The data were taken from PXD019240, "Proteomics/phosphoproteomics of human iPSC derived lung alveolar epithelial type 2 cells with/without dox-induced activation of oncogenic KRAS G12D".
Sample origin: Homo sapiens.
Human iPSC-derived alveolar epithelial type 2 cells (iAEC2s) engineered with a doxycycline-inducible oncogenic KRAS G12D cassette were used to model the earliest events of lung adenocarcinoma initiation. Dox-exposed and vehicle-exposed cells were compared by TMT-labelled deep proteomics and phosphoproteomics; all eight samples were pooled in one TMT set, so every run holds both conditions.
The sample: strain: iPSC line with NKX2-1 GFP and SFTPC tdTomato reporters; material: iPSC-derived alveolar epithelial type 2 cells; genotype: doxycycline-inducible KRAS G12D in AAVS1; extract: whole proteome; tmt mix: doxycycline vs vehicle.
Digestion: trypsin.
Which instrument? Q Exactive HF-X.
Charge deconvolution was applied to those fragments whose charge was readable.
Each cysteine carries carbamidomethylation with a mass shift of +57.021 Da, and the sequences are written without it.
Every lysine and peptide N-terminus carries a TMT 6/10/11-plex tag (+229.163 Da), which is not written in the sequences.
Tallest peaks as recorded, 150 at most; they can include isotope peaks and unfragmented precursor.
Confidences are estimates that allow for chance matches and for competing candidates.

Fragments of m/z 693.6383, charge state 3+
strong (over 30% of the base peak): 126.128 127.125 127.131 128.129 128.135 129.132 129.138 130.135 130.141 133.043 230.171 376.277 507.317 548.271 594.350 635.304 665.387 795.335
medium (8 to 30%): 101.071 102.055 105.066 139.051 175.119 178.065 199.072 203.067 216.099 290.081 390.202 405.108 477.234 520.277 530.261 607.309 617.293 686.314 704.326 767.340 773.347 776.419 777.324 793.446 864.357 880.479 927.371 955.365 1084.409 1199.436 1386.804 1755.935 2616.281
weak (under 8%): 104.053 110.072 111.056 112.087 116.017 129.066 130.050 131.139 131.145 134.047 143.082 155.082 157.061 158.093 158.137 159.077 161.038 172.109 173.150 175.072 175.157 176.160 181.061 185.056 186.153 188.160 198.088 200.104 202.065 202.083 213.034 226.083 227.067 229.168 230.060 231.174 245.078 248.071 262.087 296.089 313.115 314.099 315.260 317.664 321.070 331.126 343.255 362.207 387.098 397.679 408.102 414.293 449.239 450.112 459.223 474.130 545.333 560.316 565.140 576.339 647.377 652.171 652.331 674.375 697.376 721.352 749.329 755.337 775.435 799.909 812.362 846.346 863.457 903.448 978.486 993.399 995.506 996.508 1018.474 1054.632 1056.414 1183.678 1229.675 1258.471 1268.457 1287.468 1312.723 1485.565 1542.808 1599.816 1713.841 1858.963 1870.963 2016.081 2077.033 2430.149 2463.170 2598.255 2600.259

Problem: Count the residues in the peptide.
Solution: The peptide has 14 residues.

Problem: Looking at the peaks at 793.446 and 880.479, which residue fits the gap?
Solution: Subtraction gives 87.033, which matches the residue mass of serine (S) (87.032).

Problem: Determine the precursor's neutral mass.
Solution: 2077.893 Da, the result of (m/z minus 1.00728) times 3.

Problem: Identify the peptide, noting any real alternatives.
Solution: CSASCCEDSQASMK - 0.99

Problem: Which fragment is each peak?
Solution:
| m/z | ion |
|---|---|
| 594.350 | y3+ |
| 635.304 | b4+ |
| 376.277 | y1+ |
| 665.387 | y4+ |
| 548.271 | b3+ |
| 230.171 | tag ion |
| 129.132 | tag reporter |
| 795.335 | b5+ |
| 127.131 | tag reporter |
| 133.043 | immonium C(cam) |
| 128.129 | tag reporter |
| 130.135 | tag reporter |
| 130.141 | tag reporter |
| 507.317 | y2+ |
| 127.125 | tag reporter |
| 126.128 | tag reporter |
| 129.138 | tag reporter |
| 128.135 | tag reporter |
| 477.234 | b2+ |
| 767.340 | a5+ |
| 617.293 | b4-H2O+ |
| 405.108 | internal CED |
| 1199.436 | b8+ |
| 777.324 | b5-H2O+ |
| 955.365 | b6+ |
| 290.081 | internal CE |
| 390.202 | b1+ |
| 1084.409 | b7+ |
| 520.277 | a3+ |
| 927.371 | a6+ |
| 102.055 | immonium E |
| 216.099 | internal SQ |
| 607.309 | a4+ |
| 101.071 | immonium Q |
| 776.419 | y5-NH3+ |
| 203.067 | internal DS |
| 793.446 | y5+ |
| 880.479 | y6+ |
| 530.261 | b3-H2O+ |
| 313.115 | internal DSQ-H2O |
| 1056.414 | a7+ |
| 647.377 | y4-H2O+ |
| 262.087 | internal CE-CO |
| 227.067 | internal ED-H2O |
| 387.098 | internal CED-H2O |
| 775.435 | y5-H2O+ |
| 231.174 | tag ion M+1 |
| 175.072 | internal DS-CO |
| 321.070 | internal CC |
| 565.140 | internal CCED |
| 1268.457 | b9-H2O+ |
| 449.239 | a2+ |
| 200.104 | internal QA |
| 245.078 | internal ED |
| 185.056 | internal DS-H2O |
| 576.339 | y3-H2O+ |
| 331.126 | internal DSQ |
| 362.207 | a1+ |
| 198.088 | internal SQ-H2O |
| 172.109 | internal QA-CO |
| 450.112 | internal CCE |
| 104.053 | immonium M |
| 230.060 | internal SC-H2O |
| 248.071 | internal SC |
| 134.047 | immonium C(cam) M+1 |
| 995.506 | y7+ |
| 459.223 | b2-H2O+ |
| 131.139 | tag reporter |
| 1485.565 | b11+ |
| 131.145 | tag reporter |
| 978.486 | y7-NH3+ |
| 159.077 | internal SA |
| 863.457 | y6-NH3+ |
| 408.102 | internal SCC |

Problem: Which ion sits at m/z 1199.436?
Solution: m/z 1199.436 is identified as b8+, representing the first 8 residues (CSASCCED), charge 1+.

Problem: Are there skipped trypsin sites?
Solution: No missed cleavages.